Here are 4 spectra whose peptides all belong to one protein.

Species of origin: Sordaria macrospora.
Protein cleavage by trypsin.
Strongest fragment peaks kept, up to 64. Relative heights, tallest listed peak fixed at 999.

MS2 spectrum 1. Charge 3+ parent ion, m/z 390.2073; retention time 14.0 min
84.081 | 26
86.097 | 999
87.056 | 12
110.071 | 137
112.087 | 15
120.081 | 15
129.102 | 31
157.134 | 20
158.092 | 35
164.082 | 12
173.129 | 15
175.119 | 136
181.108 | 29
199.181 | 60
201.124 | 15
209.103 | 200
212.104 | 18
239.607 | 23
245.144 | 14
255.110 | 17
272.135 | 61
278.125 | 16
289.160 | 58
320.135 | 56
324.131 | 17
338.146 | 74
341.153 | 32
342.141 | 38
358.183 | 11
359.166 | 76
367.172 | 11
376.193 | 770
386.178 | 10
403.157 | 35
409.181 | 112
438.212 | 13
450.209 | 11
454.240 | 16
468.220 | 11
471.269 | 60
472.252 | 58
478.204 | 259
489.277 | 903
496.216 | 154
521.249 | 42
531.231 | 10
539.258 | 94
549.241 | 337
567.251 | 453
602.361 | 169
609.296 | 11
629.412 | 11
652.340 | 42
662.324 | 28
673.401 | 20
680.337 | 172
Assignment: HAEASALLSNR (almost certain, 99%)
Marked peaks:
84.081 | 26 unknown
86.097 | 999 imm. L/I
87.056 | 12 imm. N
110.071 | 137 imm. H
112.087 | 15 imm. R-NH3
120.081 | 15 unknown
129.102 | 31 unknown
157.134 | 20 unknown
158.092 | 35 y1-NH3
164.082 | 12 unknown
173.129 | 15 internal LS-CO
175.119 | 136 y1
181.108 | 29 a2
199.181 | 60 unknown
201.124 | 15 internal LS
209.103 | 200 b2
212.104 | 18 unknown
239.607 | 23 b5-H2O++
245.144 | 14 y4++
255.110 | 17 unknown
272.135 | 61 y2-NH3
278.125 | 16 unknown
289.160 | 58 y2
320.135 | 56 b3-H2O
324.131 | 17 unknown
338.146 | 74 b3
341.153 | 32 unknown
342.141 | 38 unknown
358.183 | 11 y3-H2O
359.166 | 76 y3-NH3
367.172 | 11 unknown
376.193 | 770 y3
386.178 | 10 unknown
403.157 | 35 unknown
409.181 | 112 b4
438.212 | 13 unknown
450.209 | 11 unknown
454.240 | 16 unknown
468.220 | 11 a5
471.269 | 60 y4-H2O
472.252 | 58 y4-NH3
478.204 | 259 b5-H2O
489.277 | 903 y4
496.216 | 154 b5
521.249 | 42 unknown
531.231 | 10 unknown
539.258 | 94 a6
549.241 | 337 b6-H2O
567.251 | 453 b6
602.361 | 169 y5
609.296 | 11 unknown
629.412 | 11 unknown
652.340 | 42 a7
662.324 | 28 b7-H2O
673.401 | 20 y6
680.337 | 172 b7

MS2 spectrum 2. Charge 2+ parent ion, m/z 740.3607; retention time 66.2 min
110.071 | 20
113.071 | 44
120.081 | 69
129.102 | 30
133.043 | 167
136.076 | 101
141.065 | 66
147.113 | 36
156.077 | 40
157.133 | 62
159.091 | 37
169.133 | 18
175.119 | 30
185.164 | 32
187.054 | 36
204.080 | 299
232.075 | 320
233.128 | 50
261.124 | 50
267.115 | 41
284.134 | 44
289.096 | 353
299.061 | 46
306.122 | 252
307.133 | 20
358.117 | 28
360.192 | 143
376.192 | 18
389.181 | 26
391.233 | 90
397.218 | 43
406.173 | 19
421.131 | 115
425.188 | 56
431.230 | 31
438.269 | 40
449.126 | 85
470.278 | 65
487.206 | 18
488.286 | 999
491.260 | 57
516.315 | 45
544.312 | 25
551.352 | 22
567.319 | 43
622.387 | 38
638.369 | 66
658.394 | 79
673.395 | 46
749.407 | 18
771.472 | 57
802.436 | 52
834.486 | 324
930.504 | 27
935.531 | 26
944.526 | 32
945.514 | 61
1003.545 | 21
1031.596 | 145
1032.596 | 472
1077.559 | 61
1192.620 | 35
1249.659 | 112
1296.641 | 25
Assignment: C[Carbamidomethyl]AGC[Carbamidomethyl]PYLGLPPFK (almost certain, 99%)
Marked peaks:
110.071 | 20 unknown
113.071 | 44 unknown
120.081 | 69 imm. F
129.102 | 30 y1-H2O
133.043 | 167 a1
136.076 | 101 imm. Y
141.065 | 66 unknown
147.113 | 36 y1
156.077 | 40 unknown
157.133 | 62 unknown
159.091 | 37 unknown
169.133 | 18 unknown
175.119 | 30 unknown
185.164 | 32 unknown
187.054 | 36 unknown
204.080 | 299 a2
232.075 | 320 b2
233.128 | 50 internal PY-CO
261.124 | 50 internal PY
267.115 | 41 unknown
284.134 | 44 unknown
289.096 | 353 b3
299.061 | 46 unknown
306.122 | 252 unknown
307.133 | 20 unknown
358.117 | 28 unknown
360.192 | 143 unknown
376.192 | 18 unknown
389.181 | 26 unknown
391.233 | 90 y3
397.218 | 43 unknown
406.173 | 19 unknown
421.131 | 115 a4
425.188 | 56 unknown
431.230 | 31 internal PYLG
438.269 | 40 unknown
449.126 | 85 b4
470.278 | 65 y4-H2O
487.206 | 18 unknown
488.286 | 999 y4
491.260 | 57 unknown
516.315 | 45 unknown
544.312 | 25 internal PYLGL
551.352 | 22 unknown
567.319 | 43 unknown
622.387 | 38 unknown
638.369 | 66 unknown
658.394 | 79 y6
673.395 | 46 unknown
749.407 | 18 unknown
771.472 | 57 y7
802.436 | 52 unknown
834.486 | 324 unknown
930.504 | 27 unknown
935.531 | 26 unknown
944.526 | 32 unknown
945.514 | 61 unknown
1003.545 | 21 unknown
1031.596 | 145 y9
1032.596 | 472 unknown
1077.559 | 61 unknown
1192.620 | 35 unknown
1249.659 | 112 unknown
1296.641 | 25 unknown

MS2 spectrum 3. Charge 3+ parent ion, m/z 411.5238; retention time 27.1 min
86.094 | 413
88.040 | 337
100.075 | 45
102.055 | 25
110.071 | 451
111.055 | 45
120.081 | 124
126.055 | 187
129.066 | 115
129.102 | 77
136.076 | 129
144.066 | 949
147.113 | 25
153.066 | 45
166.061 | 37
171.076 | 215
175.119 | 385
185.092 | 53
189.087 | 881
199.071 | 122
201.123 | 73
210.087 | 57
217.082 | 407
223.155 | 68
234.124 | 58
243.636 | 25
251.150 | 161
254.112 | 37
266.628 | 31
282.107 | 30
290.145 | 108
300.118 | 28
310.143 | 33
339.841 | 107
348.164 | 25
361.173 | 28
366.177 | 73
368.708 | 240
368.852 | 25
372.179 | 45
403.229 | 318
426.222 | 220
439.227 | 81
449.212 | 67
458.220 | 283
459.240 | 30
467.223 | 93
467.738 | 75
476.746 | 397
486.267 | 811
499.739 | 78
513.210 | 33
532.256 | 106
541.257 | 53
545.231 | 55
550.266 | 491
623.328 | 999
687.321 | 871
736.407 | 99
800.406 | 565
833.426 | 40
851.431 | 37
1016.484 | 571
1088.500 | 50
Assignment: DTTDLHM[Oxidation]LDR (almost certain, 99%)
Marked peaks:
86.094 | 413 imm. L/I
88.040 | 337 a1
100.075 | 45 unknown
102.055 | 25 unknown
110.071 | 451 imm. H
111.055 | 45 unknown
120.081 | 124 unknown
126.055 | 187 unknown
129.066 | 115 unknown
129.102 | 77 unknown
136.076 | 129 unknown
144.066 | 949 unknown
147.113 | 25 unknown
153.066 | 45 unknown
166.061 | 37 unknown
171.076 | 215 unknown
175.119 | 385 y1
185.092 | 53 unknown
189.087 | 881 a2
199.071 | 122 b2-H2O
201.123 | 73 unknown
210.087 | 57 unknown
217.082 | 407 b2
223.155 | 68 internal LH-CO
234.124 | 58 unknown
243.636 | 25 unknown
251.150 | 161 internal LH
254.112 | 37 unknown
266.628 | 31 y4-H2O++
282.107 | 30 unknown
290.145 | 108 y2
300.118 | 28 b3-H2O
310.143 | 33 unknown
339.841 | 107 unknown
348.164 | 25 unknown
361.173 | 28 unknown
366.177 | 73 internal DLH
368.708 | 240 unknown
368.852 | 25 unknown
372.179 | 45 unknown
403.229 | 318 y3
426.222 | 220 y7-CH4SO++
439.227 | 81 unknown
449.212 | 67 y7-H2O++
458.220 | 283 y7++
459.240 | 30 unknown
467.223 | 93 internal TDLH
467.738 | 75 unknown
476.746 | 397 unknown
486.267 | 811 y4-CH4SO
499.739 | 78 y8-H2O++
513.210 | 33 internal DLHM[Oxidation]
532.256 | 106 y4-H2O
541.257 | 53 unknown
545.231 | 55 unknown
550.266 | 491 y4
623.328 | 999 y5-CH4SO
687.321 | 871 y5
736.407 | 99 y6-CH4SO
800.406 | 565 y6
833.426 | 40 unknown
851.431 | 37 y7-CH4SO
1016.484 | 571 y8
1088.500 | 50 unknown

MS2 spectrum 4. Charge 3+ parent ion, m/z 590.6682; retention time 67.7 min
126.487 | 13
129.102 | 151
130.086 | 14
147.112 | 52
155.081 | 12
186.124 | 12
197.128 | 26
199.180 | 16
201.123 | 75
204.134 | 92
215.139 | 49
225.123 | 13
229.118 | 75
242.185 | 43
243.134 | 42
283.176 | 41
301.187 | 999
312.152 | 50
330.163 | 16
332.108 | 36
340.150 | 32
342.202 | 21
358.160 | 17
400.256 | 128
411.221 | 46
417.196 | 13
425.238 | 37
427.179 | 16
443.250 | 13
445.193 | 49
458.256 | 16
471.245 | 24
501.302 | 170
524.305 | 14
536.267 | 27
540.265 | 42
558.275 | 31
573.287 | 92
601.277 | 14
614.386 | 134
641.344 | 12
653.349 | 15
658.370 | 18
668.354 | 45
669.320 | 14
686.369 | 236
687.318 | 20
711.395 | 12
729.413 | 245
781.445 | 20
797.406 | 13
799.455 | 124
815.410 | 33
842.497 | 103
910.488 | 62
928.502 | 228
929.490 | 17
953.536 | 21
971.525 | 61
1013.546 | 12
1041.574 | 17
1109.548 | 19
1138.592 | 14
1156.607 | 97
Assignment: LKSEDLLELDLTVPGK (almost certain, 99%)
Marked peaks:
126.487 | 13 unknown
129.102 | 151 y1-H2O
130.086 | 14 y1-NH3
147.112 | 52 y1
155.081 | 12 internal PG
186.124 | 12 y2-H2O
197.128 | 26 internal VP
199.180 | 16 unknown
201.123 | 75 internal TV
204.134 | 92 y2
215.139 | 49 internal LT
225.123 | 13 internal LE-H2O
229.118 | 75 internal DL
242.185 | 43 b2
243.134 | 42 internal LE
283.176 | 41 y3-H2O
301.187 | 999 y3
312.152 | 50 internal DLT-H2O
330.163 | 16 internal DLT
332.108 | 36 internal SED
340.150 | 32 internal EDL-H2O
342.202 | 21 internal DLL
358.160 | 17 internal EDL
400.256 | 128 y4
411.221 | 46 unknown
417.196 | 13 unknown
425.238 | 37 unknown
427.179 | 16 unknown
443.250 | 13 internal LDLT
445.193 | 49 internal SEDL
458.256 | 16 b4
471.245 | 24 internal EDLL
501.302 | 170 y5
524.305 | 14 unknown
536.267 | 27 unknown
540.265 | 42 unknown
558.275 | 31 unknown
573.287 | 92 b5
601.277 | 14 unknown
614.386 | 134 y6
641.344 | 12 unknown
653.349 | 15 unknown
658.370 | 18 unknown
668.354 | 45 b6-H2O
669.320 | 14 unknown
686.369 | 236 b6
687.318 | 20 unknown
711.395 | 12 y7-H2O
729.413 | 245 y7
781.445 | 20 b7-H2O
797.406 | 13 unknown
799.455 | 124 b7
815.410 | 33 unknown
842.497 | 103 y8
910.488 | 62 b8-H2O
928.502 | 228 b8
929.490 | 17 unknown
953.536 | 21 y9-H2O
971.525 | 61 unknown
1013.546 | 12 unknown
1041.574 | 17 b9
1109.548 | 19 unknown
1138.592 | 14 b10-H2O
1156.607 | 97 b10

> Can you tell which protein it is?
Fe-S cluster assembly protein DRE2 (SMACR_05572, A0A8S8ZBV5).

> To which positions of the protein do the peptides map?
DTTDLHMLDR (55-64), HAEASALLSNR (91-101), LKSEDLLELDLTVPGK (265-280), CAGCPYLGLPPFK (295-307).

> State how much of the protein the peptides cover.
50 of 321 residues (16%).